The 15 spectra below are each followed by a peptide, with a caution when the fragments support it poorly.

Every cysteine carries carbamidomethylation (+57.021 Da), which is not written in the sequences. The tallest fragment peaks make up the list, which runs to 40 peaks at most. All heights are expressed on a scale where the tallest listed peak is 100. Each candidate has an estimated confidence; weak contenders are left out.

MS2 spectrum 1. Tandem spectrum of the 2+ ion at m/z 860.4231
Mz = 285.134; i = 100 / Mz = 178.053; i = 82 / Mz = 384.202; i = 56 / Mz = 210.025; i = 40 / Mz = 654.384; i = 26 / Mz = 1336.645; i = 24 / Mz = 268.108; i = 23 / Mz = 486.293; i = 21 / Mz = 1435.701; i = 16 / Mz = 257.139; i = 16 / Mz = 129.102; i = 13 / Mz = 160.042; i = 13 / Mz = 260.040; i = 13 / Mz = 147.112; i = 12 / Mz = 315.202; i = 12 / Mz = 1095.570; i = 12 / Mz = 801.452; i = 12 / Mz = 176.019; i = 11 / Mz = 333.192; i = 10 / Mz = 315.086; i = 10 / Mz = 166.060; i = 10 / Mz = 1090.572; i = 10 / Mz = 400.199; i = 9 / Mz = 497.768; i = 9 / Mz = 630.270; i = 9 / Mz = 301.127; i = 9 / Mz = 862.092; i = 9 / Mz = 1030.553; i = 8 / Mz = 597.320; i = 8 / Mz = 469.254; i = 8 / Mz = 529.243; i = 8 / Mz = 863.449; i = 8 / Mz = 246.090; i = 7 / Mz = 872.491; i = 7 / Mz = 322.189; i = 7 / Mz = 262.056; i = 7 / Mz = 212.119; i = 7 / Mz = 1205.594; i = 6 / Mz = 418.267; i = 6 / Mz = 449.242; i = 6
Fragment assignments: y1 147.112, y4 418.267, y9 863.449, y11 1090.572, y12 1205.594, y13 1336.645, y14 1435.701, b2 285.134, b3 384.202, b5 630.270, y1-H2O 129.102, a2 257.139
Possible sequences:
- FHVMDVQGSTEASAIK | fairly high
Cleavages seen: 7 of 15; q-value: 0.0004; Protein's organism: Mus musculus; Observed mass: 1718.832 Da; Order taken from the database: F1-H2, V6-Q7, G8-A12, S13-I15

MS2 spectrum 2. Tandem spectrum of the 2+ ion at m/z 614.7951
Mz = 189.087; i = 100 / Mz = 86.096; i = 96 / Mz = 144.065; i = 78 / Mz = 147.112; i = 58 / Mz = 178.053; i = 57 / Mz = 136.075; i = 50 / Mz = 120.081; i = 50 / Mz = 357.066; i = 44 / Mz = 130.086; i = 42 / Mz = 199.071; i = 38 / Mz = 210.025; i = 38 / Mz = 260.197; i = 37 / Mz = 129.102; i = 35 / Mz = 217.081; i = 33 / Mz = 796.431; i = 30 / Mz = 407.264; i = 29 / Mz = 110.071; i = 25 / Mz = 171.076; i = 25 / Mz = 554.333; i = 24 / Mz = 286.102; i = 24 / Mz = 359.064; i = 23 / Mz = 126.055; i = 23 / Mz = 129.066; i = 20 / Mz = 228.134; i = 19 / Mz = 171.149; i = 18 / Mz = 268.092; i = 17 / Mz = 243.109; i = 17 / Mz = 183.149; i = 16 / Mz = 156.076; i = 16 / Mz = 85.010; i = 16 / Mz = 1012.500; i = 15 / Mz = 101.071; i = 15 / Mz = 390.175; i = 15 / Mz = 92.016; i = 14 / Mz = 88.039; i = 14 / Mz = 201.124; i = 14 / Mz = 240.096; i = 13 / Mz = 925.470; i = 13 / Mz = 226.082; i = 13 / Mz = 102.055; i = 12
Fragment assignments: y1 147.112, y2 260.197, y3 407.264, y4 554.333, y6 796.431, y7 925.470, y8 1012.500, b2 217.081, y1-H2O 129.102, y1-NH3 130.086, b2-H2O 199.071, b3-H2O 286.102, a1 88.039, a2 189.087, internal NQ 243.109, internal NQF 390.175, Imm-L/I 86.096, Imm-Q 101.071, Imm-E 102.055, Imm-F 120.081
Possible sequences:
- DTSENQFFLK | high
Cleavages seen: 7 of 9; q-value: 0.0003; Protein's organism: Mus musculus; Observed mass: 1227.576 Da; Order taken from the database: D1-T2, N5-Q6

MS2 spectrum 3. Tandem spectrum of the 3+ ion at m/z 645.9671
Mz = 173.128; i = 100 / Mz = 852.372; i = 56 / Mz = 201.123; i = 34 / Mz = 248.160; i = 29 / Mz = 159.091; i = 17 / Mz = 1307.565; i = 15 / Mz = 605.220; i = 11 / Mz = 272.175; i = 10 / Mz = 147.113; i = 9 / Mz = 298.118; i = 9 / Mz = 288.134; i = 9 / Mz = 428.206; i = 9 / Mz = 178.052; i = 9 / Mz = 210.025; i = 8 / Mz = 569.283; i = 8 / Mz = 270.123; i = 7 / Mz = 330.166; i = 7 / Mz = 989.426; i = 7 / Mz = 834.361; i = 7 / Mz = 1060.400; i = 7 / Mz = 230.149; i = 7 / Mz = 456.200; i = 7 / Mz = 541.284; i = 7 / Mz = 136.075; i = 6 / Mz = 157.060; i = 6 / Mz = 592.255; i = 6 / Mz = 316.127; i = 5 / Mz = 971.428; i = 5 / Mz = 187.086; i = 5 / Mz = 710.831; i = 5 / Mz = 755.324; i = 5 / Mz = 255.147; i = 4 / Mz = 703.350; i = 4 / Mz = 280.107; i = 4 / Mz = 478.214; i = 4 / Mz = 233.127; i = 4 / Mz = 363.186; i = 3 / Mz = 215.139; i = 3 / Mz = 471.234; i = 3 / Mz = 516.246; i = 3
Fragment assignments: y1 147.113, y2 248.160, y3 363.186, y4 478.214, y5 592.255, y6 755.324, y7 852.372, y8 989.426, y11 1307.565, y12^2 710.831, b2 201.123, b3 330.166, b4 516.246, y2-H2O 230.149, y7-H2O 834.361, y8-H2O 971.428, a2 173.128, internal EW-CO 288.134, internal EW-H2O 298.118, internal EW 316.127, internal GNFH 456.200, internal WIGN 471.234, internal PYNDD 605.220, Imm-Y 136.075, Imm-W 159.091
Possible sequences:
- SLEWIGNFHPYNDDTK | high
Cleavages seen: 12 of 15; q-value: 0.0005; Observed mass: 1934.879 Da; Order taken from the database: S1-L2, G6-F8

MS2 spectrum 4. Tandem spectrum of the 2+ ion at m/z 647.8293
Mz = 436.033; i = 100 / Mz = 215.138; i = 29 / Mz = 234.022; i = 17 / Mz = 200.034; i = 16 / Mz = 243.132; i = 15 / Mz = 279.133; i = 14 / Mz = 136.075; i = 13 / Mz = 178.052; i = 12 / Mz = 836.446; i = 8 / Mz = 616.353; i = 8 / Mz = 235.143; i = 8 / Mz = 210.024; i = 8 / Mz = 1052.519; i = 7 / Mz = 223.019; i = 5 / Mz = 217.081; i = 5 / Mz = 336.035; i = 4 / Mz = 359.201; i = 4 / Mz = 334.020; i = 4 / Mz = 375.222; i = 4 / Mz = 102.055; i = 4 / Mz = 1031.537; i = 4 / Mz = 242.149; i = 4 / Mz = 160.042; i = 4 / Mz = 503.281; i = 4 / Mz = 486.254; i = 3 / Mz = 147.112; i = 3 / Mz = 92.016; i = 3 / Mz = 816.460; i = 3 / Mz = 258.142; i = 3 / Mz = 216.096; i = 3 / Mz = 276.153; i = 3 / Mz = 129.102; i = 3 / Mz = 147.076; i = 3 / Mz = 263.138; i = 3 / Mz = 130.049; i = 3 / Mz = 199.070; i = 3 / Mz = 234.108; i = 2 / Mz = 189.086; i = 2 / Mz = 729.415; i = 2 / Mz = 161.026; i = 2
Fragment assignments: y1 147.112, y2 276.153, y3 375.222, y4 503.281, y7 836.446, y9 1052.519, b2 243.132, y1-H2O 129.102, y2-H2O 258.142, y4-NH3 486.254, a2 215.138, Imm-E 102.055, Imm-Y 136.075
Possible sequences:
- IESEGYLQVEK | high
Cleavages seen: 6 of 10; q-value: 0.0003; Protein's organism: Mus musculus; Observed mass: 1293.644 Da; Order taken from the database: I1-E2, S3-E4, G5-L7

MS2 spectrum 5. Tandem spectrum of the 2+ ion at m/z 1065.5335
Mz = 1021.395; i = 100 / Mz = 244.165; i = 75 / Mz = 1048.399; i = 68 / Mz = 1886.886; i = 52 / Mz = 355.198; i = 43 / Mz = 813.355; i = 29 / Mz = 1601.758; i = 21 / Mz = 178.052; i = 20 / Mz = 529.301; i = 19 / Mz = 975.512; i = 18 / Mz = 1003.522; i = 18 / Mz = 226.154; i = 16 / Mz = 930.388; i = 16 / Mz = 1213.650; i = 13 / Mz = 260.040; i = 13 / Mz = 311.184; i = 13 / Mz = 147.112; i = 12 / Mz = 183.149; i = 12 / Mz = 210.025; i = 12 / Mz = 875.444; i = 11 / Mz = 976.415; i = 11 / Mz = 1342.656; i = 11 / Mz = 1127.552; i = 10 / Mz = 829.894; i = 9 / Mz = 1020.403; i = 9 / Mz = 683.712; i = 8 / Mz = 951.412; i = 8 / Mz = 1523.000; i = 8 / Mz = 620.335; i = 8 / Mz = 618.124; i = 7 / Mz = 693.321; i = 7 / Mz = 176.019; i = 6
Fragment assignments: y1 147.112, y2 244.165, y5 529.301, y11 1127.552, b3 311.184, b8 875.444, b11 1213.650, b15 1601.758, b16^2 829.894, b18 1886.886, y2-H2O 226.154, y3-H2O 355.198
Possible sequences:
- GPRPPNQQQPIEGSDGVEPK | fairly high
Cleavages seen: 8 of 19; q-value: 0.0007; Protein's organism: Mus musculus; Observed mass: 2129.052 Da; Order taken from the database: G1-R3, P4-Q8, P10-I11, E12-D15, V17-E18

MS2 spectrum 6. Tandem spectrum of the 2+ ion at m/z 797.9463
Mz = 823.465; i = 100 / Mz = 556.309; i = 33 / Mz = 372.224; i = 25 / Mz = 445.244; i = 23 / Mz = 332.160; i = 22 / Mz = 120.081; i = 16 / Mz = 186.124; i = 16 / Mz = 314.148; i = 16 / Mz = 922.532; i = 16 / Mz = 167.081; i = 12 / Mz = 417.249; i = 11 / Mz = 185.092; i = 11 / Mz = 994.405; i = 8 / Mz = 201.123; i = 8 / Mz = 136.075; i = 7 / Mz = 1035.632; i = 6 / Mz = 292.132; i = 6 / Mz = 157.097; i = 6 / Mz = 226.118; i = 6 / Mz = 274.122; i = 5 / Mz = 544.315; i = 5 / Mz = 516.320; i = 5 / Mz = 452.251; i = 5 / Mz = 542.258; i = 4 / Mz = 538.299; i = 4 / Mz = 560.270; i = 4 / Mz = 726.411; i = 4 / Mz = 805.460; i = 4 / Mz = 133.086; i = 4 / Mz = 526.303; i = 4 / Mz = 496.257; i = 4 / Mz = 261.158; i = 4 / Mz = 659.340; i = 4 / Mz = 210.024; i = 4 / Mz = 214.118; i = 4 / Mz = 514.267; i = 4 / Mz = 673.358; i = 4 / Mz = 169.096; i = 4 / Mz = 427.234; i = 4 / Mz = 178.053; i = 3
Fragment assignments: y3 372.224, y5 556.309, y7 726.411, y8 823.465, y9 922.532, b5 560.270, b6 673.358, y5-H2O 538.299, y8-H2O 805.460, b5-H2O 542.258, a2 201.123, internal PS-CO 157.097, internal PS-H2O 167.081, internal PS 185.092, internal PQ 226.118, internal FL 261.158, internal PSF-H2O 314.148, internal PSF 332.160, internal LPSF 445.244, internal PGLPS 452.251, internal PSFLV 544.315, Imm-F 120.081
Possible sequences:
- DLPSFLVPGLPSPQK | fairly high
Cleavages seen: 6 of 14; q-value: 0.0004; Protein's organism: Mus musculus; Observed mass: 1593.878 Da; Order taken from the database: D1-F5, G9-L10, P11-S12, P13-K15

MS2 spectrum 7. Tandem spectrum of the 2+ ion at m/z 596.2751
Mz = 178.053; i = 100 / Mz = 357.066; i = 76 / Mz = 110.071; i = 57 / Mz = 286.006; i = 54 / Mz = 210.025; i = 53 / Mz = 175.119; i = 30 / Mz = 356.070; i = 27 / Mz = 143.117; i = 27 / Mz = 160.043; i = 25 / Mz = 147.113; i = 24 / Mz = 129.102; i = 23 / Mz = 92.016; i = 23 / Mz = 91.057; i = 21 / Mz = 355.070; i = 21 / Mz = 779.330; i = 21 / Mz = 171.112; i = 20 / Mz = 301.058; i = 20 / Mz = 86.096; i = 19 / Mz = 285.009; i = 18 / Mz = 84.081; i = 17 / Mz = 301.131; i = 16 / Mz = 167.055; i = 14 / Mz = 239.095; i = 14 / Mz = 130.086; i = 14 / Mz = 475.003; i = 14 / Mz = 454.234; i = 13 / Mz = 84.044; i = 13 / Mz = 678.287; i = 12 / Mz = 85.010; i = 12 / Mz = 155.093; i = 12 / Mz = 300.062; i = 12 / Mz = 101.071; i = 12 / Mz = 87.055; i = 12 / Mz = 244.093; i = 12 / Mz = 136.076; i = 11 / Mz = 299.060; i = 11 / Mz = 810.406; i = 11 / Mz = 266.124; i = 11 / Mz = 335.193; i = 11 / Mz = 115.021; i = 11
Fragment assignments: y1 175.119, y5 678.287, y6 779.330, b2 171.112, a2 143.117, Imm-L/I 86.096, Imm-N 87.055
Possible sequences:
- VANGATCDLDR | fairly high
Cleavages seen: 4 of 10; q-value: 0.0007; Protein's organism: Mus musculus; Observed mass: 1190.536 Da; Order taken from the database: V1-A2, N3-A5, C7-D10

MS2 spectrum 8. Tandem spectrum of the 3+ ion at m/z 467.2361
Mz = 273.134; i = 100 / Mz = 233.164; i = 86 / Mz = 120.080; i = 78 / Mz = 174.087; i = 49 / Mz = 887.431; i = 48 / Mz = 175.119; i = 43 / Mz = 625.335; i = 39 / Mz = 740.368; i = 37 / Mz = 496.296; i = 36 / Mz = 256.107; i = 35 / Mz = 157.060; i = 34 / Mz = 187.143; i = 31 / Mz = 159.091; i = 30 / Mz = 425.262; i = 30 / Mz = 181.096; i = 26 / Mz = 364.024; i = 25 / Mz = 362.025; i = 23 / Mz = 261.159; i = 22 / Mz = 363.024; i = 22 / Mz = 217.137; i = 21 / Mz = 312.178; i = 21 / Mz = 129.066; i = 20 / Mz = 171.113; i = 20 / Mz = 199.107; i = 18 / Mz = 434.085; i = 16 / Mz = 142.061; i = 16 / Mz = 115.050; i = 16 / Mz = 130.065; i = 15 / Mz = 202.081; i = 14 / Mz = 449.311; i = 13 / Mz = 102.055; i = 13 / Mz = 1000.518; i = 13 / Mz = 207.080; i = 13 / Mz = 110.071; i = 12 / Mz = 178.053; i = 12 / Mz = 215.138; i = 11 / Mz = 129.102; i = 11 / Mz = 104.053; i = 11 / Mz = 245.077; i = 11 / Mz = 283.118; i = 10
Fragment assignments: y1 175.119, y2 312.178, y3 425.262, y4 496.296, y5 625.335, y6 740.368, y7 887.431, y8 1000.518, b2 202.081, a2 174.087, Imm-E 102.055, Imm-H 110.071, Imm-F 120.080
Possible sequences:
- NSPTLFDEALHR | high
Cleavages seen: 9 of 11; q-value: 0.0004; Observed mass: 1398.686 Da; Order taken from the database: N1-S2, P3-T4

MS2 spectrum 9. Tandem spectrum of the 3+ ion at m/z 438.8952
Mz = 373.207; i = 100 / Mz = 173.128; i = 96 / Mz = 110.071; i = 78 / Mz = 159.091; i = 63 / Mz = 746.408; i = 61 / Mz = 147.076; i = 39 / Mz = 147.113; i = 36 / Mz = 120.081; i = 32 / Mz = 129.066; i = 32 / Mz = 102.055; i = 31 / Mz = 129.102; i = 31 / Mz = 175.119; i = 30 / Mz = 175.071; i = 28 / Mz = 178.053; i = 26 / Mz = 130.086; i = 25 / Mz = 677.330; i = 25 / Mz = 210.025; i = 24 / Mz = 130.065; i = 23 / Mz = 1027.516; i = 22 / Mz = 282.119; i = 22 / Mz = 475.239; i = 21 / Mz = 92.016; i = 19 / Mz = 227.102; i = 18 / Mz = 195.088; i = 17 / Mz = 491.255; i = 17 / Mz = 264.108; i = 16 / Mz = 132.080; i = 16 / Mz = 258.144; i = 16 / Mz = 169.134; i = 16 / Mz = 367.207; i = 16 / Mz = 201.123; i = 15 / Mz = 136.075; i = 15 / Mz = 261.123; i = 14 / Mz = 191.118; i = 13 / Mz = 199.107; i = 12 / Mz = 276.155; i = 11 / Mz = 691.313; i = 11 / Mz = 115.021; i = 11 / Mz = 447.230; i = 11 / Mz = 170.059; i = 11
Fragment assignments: y1 147.113, y2 276.155, y3 373.207, y6 746.408, y9 1027.516, b2 175.071, y1-H2O 129.102, y1-NH3 130.086, y2-H2O 258.144, a2 147.076, internal SGH-H2O 264.108, internal SGH 282.119, Imm-E 102.055, Imm-H 110.071, Imm-Y 136.075
Possible sequences:
- SSISGHPYLPEK | high
Cleavages seen: 6 of 11; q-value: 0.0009; Protein's organism: Mus musculus; Observed mass: 1313.664 Da; Order taken from the database: S4-H6, P7-L9

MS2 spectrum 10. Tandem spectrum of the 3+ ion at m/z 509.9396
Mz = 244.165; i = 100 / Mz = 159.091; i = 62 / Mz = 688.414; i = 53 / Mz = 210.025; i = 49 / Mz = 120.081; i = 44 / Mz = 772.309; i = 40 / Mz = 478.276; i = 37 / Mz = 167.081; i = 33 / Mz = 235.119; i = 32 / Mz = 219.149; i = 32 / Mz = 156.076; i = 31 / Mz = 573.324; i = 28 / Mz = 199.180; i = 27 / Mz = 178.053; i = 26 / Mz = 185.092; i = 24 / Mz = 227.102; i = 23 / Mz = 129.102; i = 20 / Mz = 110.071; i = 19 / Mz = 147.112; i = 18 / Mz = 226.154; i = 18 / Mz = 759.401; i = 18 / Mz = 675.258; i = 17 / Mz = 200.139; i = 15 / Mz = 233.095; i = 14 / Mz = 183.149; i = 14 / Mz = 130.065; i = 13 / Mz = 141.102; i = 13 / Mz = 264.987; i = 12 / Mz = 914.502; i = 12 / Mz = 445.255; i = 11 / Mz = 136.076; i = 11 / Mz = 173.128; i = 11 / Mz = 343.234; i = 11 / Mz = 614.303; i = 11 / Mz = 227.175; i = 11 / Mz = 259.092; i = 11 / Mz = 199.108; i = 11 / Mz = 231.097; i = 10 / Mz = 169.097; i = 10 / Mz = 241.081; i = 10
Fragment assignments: y1 147.112, y2 244.165, y4 478.276, y6 688.414, y8 914.502, b2 227.175, b5 614.303, y1-H2O 129.102, y2-H2O 226.154, a2 199.180, internal PLPH 445.255, Imm-H 110.071
Possible sequences:
- LLEEEPEPLPHPK | high
Cleavages seen: 6 of 12; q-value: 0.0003; Protein's organism: Mus musculus; Observed mass: 1526.797 Da; Order taken from the database: P6-E7, P8-L9, P10-H11

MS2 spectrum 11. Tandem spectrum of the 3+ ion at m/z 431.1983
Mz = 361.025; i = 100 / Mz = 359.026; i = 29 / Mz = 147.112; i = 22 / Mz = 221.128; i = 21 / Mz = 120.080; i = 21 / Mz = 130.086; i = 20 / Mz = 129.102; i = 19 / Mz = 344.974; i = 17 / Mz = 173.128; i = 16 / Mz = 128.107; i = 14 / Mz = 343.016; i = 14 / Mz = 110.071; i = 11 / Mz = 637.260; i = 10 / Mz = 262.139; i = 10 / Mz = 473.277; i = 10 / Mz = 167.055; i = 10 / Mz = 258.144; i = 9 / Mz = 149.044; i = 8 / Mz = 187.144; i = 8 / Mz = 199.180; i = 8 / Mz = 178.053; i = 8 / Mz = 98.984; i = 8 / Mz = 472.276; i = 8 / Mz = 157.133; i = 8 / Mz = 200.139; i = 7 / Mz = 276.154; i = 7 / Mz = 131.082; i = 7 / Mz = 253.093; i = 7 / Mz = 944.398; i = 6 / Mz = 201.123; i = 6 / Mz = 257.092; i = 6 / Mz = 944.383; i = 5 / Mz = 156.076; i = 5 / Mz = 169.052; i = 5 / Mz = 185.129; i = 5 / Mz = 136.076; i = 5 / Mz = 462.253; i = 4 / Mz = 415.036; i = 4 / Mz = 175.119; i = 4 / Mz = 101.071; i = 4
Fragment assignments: y1 147.112, y1-H2O 129.102, y1-NH3 130.086, Imm-Y 136.076
Possible sequences:
- KYNGDSSEYTK | low
Observed mass: 1290.573 Da

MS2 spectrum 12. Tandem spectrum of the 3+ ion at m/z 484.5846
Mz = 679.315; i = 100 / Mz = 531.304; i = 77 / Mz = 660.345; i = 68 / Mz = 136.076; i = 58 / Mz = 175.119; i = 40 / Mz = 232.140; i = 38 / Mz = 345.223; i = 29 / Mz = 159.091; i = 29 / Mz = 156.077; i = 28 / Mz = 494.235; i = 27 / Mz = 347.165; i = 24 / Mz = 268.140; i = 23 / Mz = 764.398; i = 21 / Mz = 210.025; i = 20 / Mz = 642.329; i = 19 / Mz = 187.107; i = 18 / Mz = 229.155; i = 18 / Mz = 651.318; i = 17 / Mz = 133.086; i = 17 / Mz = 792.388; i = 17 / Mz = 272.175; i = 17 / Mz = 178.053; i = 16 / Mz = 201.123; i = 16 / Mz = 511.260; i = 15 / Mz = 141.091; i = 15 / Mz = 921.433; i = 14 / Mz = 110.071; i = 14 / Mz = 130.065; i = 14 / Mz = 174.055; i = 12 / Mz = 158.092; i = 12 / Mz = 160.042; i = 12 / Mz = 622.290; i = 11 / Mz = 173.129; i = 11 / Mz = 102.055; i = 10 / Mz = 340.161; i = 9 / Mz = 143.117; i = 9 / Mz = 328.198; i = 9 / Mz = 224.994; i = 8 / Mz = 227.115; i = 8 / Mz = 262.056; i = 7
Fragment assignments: y1 175.119, y2 232.140, y3 345.223, y4 531.304, y5 660.345, b2 268.140, b4 494.235, b5 622.290, b6 679.315, b6^2 340.161, b8 921.433, y1-NH3 158.092, y3-NH3 328.198, y5-H2O 642.329, a6 651.318, internal RPEQ 511.260, Imm-E 102.055, Imm-W 159.091
Possible sequences:
- (-17.03)-QRPEQGLEWIGR | high
Cleavages seen: 9 of 11; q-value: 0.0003; Observed mass: 1450.732 Da; Order taken from the database: Q1-R2, P3-E4

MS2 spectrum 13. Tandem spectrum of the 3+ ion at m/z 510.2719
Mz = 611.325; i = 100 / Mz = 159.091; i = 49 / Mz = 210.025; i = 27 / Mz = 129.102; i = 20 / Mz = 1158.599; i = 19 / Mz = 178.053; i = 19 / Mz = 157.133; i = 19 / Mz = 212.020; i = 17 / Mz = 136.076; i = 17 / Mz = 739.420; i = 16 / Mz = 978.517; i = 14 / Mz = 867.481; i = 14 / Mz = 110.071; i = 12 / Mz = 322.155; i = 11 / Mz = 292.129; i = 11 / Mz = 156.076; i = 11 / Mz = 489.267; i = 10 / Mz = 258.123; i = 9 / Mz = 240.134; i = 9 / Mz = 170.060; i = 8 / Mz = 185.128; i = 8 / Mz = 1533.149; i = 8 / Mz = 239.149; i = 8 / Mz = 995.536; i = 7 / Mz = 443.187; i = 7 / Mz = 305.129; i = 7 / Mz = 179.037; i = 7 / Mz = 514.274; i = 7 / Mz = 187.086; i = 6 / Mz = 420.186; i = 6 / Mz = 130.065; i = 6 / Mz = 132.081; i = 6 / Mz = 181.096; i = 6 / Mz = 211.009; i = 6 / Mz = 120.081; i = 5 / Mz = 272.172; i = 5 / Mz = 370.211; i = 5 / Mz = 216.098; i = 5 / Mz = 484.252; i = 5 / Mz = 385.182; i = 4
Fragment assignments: y2 272.172, y5 514.274, y6 611.325, y7 739.420, y7^2 370.211, y8 867.481, y9 995.536, y10 1158.599, b2 185.128, y9-NH3 978.517, a2 157.133, internal AW 258.123, internal YQ 292.129, internal YQQ 420.186, Imm-Y 136.076, Imm-W 159.091
Possible sequences:
- LAWYQQKPGNAPR | high
Cleavages seen: 8 of 12; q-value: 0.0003; Observed mass: 1527.794 Da; Order taken from the database: L1-A2, G9-A11, P12-R13

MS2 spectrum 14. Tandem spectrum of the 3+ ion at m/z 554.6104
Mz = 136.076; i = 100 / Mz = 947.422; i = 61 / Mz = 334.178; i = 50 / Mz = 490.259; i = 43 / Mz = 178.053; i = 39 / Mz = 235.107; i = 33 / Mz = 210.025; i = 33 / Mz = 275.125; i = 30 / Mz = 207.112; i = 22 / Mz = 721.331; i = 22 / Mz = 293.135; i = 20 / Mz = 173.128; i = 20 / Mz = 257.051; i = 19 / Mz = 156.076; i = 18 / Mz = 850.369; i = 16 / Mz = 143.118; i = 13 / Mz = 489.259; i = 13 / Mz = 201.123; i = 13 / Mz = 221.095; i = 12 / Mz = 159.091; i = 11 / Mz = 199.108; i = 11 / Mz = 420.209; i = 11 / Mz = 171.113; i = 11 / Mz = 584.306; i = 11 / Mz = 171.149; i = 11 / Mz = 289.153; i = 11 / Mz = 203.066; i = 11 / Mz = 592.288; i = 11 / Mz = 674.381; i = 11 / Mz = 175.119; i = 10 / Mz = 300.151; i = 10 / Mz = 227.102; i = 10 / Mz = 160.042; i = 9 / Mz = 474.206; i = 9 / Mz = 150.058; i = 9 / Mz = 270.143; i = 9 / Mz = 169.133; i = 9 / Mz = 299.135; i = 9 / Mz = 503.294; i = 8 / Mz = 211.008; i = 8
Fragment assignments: y1 175.119, y5 592.288, y6 721.331, y7 850.369, y8 947.422, b6-H2O 584.306
Possible sequences:
- IATSQTIPEECSGIR | fairly high
Cleavages seen: 5 of 14; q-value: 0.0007; Protein's organism: Mus musculus; Observed mass: 1660.809 Da; Order taken from the database: I1-I7, C11-I14

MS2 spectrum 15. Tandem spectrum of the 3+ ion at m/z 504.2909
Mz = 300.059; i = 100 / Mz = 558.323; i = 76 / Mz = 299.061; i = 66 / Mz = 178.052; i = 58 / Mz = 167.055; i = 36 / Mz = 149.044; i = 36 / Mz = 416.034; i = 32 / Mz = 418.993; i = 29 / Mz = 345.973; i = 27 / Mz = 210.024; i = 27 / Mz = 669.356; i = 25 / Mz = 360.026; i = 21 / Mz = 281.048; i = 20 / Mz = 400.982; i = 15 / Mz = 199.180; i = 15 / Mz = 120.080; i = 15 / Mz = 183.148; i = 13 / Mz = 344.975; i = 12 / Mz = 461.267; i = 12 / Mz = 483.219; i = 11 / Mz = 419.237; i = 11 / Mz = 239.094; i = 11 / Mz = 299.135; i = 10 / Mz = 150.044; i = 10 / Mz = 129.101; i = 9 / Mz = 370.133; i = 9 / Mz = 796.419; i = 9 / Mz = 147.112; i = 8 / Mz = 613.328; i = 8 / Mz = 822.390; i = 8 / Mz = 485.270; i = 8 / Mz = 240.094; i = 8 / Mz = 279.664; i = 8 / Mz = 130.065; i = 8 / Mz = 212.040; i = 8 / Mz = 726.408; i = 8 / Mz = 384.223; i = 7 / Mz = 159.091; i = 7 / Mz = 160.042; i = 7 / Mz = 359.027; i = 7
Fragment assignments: y1 147.112, y5 461.267, y6 558.323, y6^2 279.664, b7 613.328, b8 726.408, y1-H2O 129.101, y7-NH3 669.356, y8-H2O^2 384.223, a2 199.180, internal PGGS 299.135
Possible sequences:
- LLQSGGGLVQPGGSLK | fairly high
Cleavages seen: 5 of 15; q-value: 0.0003; Protein's organism: Mus musculus; Observed mass: 1509.851 Da; Order taken from the database: L1-G7, V9-Q10, G12-L15

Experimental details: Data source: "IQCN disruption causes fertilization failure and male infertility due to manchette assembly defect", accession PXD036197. Species of origin: Mus musculus. The study examines how loss of the IQ-motif protein IQCN causes sperm head defects and fertilization failure. Calmodulin was immunoprecipitated from testes of wild-type and Iqcn knockout mice (two per group) and co-precipitated proteins were quantified label-free by LC-MS to find calmodulin-binding proteins altered by IQCN loss. The proteins were cleaved with trypsin. The instrument in this experiment was Q Exactive HF. Fragments with a clear isotope pattern were recalculated as singly charged ions.